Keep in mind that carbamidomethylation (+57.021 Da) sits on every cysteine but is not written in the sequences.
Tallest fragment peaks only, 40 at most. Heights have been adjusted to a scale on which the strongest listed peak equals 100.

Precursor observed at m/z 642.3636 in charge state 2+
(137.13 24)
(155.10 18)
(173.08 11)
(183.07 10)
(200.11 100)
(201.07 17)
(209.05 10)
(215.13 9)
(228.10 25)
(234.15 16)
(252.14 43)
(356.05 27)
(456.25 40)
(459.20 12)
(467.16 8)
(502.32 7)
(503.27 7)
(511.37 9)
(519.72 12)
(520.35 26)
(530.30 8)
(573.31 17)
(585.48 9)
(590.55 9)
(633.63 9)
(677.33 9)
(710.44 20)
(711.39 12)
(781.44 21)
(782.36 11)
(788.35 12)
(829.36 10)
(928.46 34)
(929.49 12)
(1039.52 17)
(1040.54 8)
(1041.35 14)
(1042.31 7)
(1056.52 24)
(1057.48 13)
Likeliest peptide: NIQFAHANK(+8)PK(+8) (secure, 99%)
Intensity explained: 60%; Protein: Elongin-A (ELOA, Q14241); Protein's organism: Homo sapiens; Precursor neutral mass: 1282.713 Da; Order taken from the database: N8-K9
Peak labels:
y1	155.10
y2	252.14
y4	502.32
y5	573.31
y6	710.44
y7	781.44
y8	928.46
y9	1056.52
y10^2+	585.48
b2	228.10
b4	503.27
y1-H2O	137.13
y2-H2O	234.15
y9-NH3	1039.52
a2	200.11
precursor-H2O^2+	633.63
y8 iso1	929.49
y9-NH3 iso1	1040.54
y9 iso1	1057.48

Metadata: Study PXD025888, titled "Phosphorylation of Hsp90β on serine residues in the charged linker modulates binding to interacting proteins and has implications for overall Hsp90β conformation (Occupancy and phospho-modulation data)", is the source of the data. Organism: Homo sapiens. The peptides were measured on Orbitrap Fusion. Fragments were measured at unit resolution, so match them within 0.5 m/z.